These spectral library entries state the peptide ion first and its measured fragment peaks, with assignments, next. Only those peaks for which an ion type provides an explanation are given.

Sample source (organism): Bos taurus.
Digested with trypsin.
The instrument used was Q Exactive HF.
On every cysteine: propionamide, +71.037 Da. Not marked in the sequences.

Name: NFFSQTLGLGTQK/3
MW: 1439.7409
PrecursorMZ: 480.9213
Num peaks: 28
101.071 10 imm. Q
120.081 56 imm. F
129.103 19 y(1)-H2O
130.086 8 y(1)-NH3
143.118 13 int LG-CO
147.112 11 y(1)
171.113 12 int LG
216.098 6 int SQ
230.114 7 int QT
234.124 44 a(2)
257.163 6 y(2)-H2O
258.144 13 y(2)-NH3
262.120 29 b(2)
275.171 6 y(2)
376.219 7 y(3)
409.187 16 b(3)
415.228 14 y(4)-H2O
433.240 40 y(4)
496.220 6 b(4)
507.786 7 y(10)-H2O++
546.325 15 y(5)
585.334 8 y(6)-H2O
603.345 100 y(6)
707.319 9 b(6)-H2O
708.305 7 b(6)-NH3
716.426 11 y(7)
725.324 8 b(6)
817.468 7 y(8)
Confidence in the match: firm

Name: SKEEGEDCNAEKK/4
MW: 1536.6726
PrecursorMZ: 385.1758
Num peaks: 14
129.102 100 y(1)-H2O
130.087 33 y(1)-NH3
147.113 40 y(1)
173.092 10 b(3)++
198.124 7 b(2)-H2O
216.135 6 b(2)
275.209 13 y(2)
382.192 12 y(6)++
404.252 7 y(3)
439.705 33 y(7)++
475.291 13 y(4)
495.222 20 y(8)-H2O++
513.236 8 b(5)-H2O
589.338 8 y(5)
Confidence in the match: firm

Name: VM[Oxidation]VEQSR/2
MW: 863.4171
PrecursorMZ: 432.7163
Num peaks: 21
60.045 6 imm. S
72.081 94 imm. V
84.045 14 imm. E-H2O
101.071 7 imm. Q
102.055 7 imm. E
112.087 6 imm. R-NH3
158.092 11 y(1)-NH3
175.119 54 y(1)
183.113 17 b(2)-CH4SO
219.116 10 a(2)
247.110 36 b(2)
262.156 9 y(2)
351.182 29 y(6)-CH4SO++
373.183 6 y(3)-NH3
383.186 12 y(6)++
390.209 20 y(3)
400.715 49 parent-CH4SO++
519.253 44 y(4)
618.320 100 y(5)
701.357 7 y(6)-CH4SO
765.351 10 y(6)
Confidence in the match: firm

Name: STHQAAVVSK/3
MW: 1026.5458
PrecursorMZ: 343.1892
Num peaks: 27
72.081 100 imm. V
74.060 15 y(1)++
84.045 14 imm. Q-NH3
84.081 82 imm. K-NH3
101.071 10 imm. Q
101.107 6 imm. K
110.072 66 imm. H
115.087 8 int AA-CO
129.103 71 y(1)-H2O
130.087 34 y(1)-NH3
143.082 7 int AA
143.119 7 int AV-CO
147.113 67 y(1)
171.112 8 int AV
171.149 11 int VV-CO
187.107 6 int VS
199.144 7 int VV
216.134 16 y(2)-H2O
234.145 71 y(2)
239.113 12 int TH
266.125 8 int HQ
333.214 38 y(3)
432.280 22 y(4)
454.204 15 b(4)
470.763 6 y(9)++
525.242 23 b(5)
596.277 13 b(6)
Confidence in the match: firm

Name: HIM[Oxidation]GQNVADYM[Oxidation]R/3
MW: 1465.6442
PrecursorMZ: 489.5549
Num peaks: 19
110.071 26 imm. H
136.076 15 imm. Y
175.118 29 y(1)
223.155 14 a(2)
251.150 14 b(2)
292.136 21 b(5)++
340.647 17 b(6)-NH3++
349.158 22 b(6)++
380.170 14 b(3)-H2O
398.185 22 b(3)
421.218 44 y(3)-CH4SO
455.209 14 b(4)
485.215 29 y(3)
536.246 49 y(4)-CH4SO
583.267 36 b(5)
600.240 45 y(4)
607.283 100 y(5)-CH4SO
671.280 94 y(5)
697.306 94 b(6)
Confidence in the match: firm

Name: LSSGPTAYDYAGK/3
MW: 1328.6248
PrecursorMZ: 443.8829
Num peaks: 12
129.102 67 y(1)-H2O
130.087 17 y(1)-NH3
136.076 100 imm. Y
147.113 47 y(1)
173.129 22 a(2)
201.123 32 b(2)
204.135 51 y(2)
275.171 36 y(3)
350.135 15 int AYD
438.235 33 y(4)
553.256 37 y(5)
716.324 21 y(6)
Confidence in the match: firm